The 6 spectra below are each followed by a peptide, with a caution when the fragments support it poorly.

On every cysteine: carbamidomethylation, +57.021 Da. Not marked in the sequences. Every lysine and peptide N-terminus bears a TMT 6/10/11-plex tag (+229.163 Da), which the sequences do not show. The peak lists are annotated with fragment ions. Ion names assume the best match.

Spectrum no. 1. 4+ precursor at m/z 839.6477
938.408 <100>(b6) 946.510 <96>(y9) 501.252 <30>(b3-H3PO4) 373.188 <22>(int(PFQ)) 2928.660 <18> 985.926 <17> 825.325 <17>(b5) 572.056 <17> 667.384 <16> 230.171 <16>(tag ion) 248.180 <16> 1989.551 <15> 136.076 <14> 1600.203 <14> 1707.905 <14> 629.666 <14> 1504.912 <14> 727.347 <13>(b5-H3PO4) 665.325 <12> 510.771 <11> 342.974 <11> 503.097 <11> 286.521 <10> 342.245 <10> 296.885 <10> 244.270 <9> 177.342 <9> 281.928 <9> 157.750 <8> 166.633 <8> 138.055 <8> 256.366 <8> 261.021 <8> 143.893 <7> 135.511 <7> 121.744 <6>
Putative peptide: SDS(ph)PEIPFQAAAGPSDGLDASSPGNSFVGLR (55%); S(ph)DSPEIPFQAAAGPSDGLDASSPGNSFVGLR (5%)

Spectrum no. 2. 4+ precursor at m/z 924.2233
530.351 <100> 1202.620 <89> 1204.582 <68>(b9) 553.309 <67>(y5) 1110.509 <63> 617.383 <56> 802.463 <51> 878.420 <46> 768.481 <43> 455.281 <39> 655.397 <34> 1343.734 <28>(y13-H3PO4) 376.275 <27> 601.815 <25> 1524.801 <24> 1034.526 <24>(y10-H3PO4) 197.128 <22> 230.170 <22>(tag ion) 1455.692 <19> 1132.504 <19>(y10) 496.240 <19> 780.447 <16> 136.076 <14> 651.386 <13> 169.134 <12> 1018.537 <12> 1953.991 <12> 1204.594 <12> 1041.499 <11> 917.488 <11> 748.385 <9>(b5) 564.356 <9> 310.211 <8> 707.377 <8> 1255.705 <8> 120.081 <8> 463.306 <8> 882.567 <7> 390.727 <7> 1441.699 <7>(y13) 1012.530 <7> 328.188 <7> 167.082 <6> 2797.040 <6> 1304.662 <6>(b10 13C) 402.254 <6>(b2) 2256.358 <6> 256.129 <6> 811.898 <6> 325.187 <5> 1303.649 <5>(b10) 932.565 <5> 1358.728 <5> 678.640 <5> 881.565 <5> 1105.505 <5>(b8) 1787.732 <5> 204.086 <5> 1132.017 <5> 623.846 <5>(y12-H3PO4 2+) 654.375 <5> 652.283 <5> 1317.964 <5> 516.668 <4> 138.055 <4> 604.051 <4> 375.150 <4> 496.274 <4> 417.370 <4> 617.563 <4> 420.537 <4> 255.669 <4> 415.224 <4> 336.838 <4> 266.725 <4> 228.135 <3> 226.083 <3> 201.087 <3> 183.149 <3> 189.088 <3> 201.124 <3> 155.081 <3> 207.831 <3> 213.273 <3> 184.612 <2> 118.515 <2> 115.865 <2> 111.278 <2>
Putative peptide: ATM(ox)AQNENVVVQPVVAENIPVIPLSDS(ph)PPPSR (75%); ATM(ox)AQNENVVVQPVVAENIPVIPLS(ph)DSPPPSR (15%)
Species: Homo sapiens
Likely co-fragmented peptide: ATGPVLISTADFEGPMPSAPPEAES(ph)PLASTSK (4+), giving y1 376.275; y2 463.306; y3 564.356; y4 651.386; b5 655.397; b6 768.481; b7 881.565; y7 932.565; b11 1255.705

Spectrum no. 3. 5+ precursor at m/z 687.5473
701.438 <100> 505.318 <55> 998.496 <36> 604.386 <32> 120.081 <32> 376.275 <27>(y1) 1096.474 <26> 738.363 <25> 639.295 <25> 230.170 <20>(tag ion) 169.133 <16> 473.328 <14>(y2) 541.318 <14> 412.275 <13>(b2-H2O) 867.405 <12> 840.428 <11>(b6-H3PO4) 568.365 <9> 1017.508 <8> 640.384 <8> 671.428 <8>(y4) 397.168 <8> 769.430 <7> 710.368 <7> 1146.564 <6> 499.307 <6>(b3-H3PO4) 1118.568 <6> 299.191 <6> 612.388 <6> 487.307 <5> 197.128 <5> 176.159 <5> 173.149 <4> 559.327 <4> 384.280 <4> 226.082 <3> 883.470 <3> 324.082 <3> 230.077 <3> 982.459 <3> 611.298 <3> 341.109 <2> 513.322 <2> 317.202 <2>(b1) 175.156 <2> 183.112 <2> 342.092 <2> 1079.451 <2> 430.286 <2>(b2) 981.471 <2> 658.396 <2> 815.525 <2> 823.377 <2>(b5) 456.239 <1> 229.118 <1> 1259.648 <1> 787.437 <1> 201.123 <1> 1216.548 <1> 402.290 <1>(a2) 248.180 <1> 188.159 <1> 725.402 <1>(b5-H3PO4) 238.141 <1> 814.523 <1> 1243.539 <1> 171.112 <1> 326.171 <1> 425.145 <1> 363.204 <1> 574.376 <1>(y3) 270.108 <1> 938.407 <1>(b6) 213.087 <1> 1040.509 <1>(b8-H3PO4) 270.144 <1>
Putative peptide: SLS(ph)PEDAESLSVLSVPSPDTANQEPTPK (80%); S(ph)LSPEDAESLSVLSVPSPDTANQEPTPK (5%)
Species: Homo sapiens

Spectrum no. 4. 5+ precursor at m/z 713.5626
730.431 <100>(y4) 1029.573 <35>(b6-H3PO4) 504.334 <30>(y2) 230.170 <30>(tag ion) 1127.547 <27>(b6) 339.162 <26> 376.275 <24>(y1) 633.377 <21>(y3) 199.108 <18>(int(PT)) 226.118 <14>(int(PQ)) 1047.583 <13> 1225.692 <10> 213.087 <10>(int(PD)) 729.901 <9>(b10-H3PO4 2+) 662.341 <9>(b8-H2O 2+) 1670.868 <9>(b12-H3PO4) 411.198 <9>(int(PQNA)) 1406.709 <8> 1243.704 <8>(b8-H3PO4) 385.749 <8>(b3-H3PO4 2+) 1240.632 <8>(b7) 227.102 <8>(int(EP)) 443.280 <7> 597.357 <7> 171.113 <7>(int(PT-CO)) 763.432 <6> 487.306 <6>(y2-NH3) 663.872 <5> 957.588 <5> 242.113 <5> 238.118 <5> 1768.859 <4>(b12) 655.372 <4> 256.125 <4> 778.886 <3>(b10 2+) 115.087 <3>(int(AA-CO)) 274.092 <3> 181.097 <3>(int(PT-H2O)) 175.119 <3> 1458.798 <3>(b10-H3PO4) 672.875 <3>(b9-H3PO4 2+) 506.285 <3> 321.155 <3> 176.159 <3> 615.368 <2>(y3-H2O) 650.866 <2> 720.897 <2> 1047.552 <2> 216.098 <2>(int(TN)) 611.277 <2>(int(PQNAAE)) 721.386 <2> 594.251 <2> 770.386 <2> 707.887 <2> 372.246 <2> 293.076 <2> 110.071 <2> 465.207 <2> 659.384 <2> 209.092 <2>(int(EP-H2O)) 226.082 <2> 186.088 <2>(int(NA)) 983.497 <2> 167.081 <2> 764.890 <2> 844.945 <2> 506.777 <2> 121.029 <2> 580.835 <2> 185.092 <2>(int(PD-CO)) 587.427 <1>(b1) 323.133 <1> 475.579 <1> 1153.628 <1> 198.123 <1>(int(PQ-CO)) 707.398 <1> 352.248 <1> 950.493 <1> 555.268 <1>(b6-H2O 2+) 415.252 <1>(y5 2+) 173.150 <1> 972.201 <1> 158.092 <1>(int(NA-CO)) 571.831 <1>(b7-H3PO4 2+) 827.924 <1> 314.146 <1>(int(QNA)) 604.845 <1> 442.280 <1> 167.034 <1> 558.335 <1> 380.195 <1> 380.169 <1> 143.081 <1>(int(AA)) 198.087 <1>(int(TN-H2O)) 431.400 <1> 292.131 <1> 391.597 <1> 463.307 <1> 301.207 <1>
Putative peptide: KNS(ph)SGDLTTNPDPQNAAEPTGTVPEQK (90%); KNSS(ph)GDLTTNPDPQNAAEPTGTVPEQK (10%)
Molecular formula: C139[13C]12H247N37[15N]3O56P; Precursor mass error: +0.1 ppm; Bonds covered: 10 of 26; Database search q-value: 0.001; Species: Homo sapiens; Order not shown by the fragments: N2-D6, T8-N10, P11-D12, P13-T22

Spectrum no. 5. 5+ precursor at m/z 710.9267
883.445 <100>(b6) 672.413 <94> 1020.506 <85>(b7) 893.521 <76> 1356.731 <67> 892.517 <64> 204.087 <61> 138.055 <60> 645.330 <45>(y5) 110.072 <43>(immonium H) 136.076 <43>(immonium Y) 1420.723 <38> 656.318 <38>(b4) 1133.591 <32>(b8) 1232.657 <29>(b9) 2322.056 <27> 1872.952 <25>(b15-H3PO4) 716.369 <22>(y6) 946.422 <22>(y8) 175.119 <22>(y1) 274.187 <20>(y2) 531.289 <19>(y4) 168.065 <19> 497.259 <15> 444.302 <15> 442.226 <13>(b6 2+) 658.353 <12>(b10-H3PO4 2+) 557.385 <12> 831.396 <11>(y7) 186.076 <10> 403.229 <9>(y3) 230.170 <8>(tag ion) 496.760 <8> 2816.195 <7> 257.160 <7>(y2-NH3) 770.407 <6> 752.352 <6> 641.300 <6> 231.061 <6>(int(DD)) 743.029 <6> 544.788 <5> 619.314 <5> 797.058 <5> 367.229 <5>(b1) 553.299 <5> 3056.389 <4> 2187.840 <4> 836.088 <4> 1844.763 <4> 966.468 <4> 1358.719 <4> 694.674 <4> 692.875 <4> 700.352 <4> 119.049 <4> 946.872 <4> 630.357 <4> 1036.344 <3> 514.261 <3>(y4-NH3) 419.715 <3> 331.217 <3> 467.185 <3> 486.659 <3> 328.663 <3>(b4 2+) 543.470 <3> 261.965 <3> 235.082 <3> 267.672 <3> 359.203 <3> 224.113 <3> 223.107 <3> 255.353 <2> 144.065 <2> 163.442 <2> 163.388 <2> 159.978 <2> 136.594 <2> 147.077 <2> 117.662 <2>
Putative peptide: HSSDINHLVT(ph)QGRESPEGSYTDDANQEVR (40%); HSSDINHLVTQGRES(ph)PEGSYTDDANQEVR (35%); HSSDINHLVTQGRESPEGSYT(ph)DDANQEVR (10%); HSSDINHLVTQGRESPEGS(ph)YTDDANQEVR (10%)
Species: Homo sapiens

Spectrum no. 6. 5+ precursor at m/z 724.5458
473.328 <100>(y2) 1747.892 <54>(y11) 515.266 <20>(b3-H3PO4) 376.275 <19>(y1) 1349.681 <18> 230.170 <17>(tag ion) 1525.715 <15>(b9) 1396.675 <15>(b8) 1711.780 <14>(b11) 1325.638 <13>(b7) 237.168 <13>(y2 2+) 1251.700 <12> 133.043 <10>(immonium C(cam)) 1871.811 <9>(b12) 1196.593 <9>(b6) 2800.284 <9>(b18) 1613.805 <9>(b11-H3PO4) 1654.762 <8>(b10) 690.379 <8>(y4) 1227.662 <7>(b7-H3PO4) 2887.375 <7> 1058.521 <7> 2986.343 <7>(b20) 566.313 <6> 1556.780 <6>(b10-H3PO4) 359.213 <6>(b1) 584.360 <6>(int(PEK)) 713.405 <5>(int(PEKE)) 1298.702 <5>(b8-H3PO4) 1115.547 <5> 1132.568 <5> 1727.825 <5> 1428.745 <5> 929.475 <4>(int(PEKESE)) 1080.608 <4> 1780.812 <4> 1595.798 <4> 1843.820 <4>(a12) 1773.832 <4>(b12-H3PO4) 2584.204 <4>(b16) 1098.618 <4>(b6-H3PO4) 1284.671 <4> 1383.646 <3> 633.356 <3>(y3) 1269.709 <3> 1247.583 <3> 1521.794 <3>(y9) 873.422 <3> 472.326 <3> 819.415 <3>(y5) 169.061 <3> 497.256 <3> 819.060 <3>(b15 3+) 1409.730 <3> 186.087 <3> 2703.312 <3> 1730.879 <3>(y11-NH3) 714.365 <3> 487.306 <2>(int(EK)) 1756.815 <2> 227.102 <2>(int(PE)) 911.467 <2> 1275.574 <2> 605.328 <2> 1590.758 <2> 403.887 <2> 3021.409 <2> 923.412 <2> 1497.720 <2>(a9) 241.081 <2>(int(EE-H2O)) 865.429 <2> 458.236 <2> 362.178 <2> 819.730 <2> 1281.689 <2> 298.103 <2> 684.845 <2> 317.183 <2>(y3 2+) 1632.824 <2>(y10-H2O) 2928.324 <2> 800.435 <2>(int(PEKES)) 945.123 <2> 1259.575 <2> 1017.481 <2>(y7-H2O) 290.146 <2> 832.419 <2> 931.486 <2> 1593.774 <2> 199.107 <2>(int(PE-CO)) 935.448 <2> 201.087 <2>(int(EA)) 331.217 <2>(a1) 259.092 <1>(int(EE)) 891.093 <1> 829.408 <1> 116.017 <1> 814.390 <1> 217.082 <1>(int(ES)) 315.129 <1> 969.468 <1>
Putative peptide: ESS(ph)PEKEAEEGCPEKESEEGCPK (80%); ES(ph)SPEKEAEEGCPEKESEEGCPK (20%)
Species: Homo sapiens

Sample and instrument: Source species: Homo sapiens. The study examines early signaling and protein abundance changes during epithelial-mesenchymal transition of human induced pluripotent stem cell-derived retinal pigment epithelium monolayers. EMT was induced by enzymatic dissociation or by co-treatment with TGF-beta and TNF-alpha, and the proteome and phosphoproteome were measured at 1 hour and 12 hours. Ten samples were multiplexed with TMT 10-plex. Enzyme: trypsin. Data were collected on Q Exactive. Note that fragments of known charge are reported as if singly charged.